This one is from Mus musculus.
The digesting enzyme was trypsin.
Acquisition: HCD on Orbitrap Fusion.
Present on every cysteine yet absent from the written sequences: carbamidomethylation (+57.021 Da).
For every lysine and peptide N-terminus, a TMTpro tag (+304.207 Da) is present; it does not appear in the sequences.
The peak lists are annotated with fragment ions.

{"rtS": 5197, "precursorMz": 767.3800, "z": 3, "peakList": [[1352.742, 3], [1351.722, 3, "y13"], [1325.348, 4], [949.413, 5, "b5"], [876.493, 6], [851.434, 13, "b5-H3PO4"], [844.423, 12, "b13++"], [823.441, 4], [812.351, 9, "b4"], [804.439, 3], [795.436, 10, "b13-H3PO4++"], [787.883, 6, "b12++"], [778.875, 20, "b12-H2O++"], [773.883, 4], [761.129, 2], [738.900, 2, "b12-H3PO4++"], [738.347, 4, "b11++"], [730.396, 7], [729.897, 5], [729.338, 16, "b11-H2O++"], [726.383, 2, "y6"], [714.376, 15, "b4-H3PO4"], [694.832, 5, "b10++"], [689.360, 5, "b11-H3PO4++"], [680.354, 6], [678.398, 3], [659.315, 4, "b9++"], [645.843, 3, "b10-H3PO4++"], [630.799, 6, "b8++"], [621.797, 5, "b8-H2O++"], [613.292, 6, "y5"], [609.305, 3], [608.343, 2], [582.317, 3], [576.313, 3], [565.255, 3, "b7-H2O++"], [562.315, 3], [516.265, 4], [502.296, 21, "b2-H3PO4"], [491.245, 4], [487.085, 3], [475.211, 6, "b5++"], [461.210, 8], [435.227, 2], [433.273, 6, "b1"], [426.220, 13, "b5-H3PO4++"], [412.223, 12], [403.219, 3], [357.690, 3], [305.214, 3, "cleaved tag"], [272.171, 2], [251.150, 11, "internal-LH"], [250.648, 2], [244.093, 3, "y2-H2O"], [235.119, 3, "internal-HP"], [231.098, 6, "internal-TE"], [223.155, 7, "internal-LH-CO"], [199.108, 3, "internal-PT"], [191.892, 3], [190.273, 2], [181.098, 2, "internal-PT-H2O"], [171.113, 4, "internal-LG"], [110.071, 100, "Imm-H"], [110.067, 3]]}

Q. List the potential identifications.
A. QS[Phospho]PDHPTLGASVLHITEN (prob. 99%)

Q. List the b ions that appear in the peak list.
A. b1, b4, b5, b8, b9, b10, b11, b12 and b13.

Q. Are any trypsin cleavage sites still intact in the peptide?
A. None present.

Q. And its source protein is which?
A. Microtubule-associated protein 1B (Map1b, P14873), residues 1661 to 1678.

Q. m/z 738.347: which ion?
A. Assignment for m/z 738.347: b11++, i.e. the first 11 residues (QSPDHPTLGAS), charge 2+.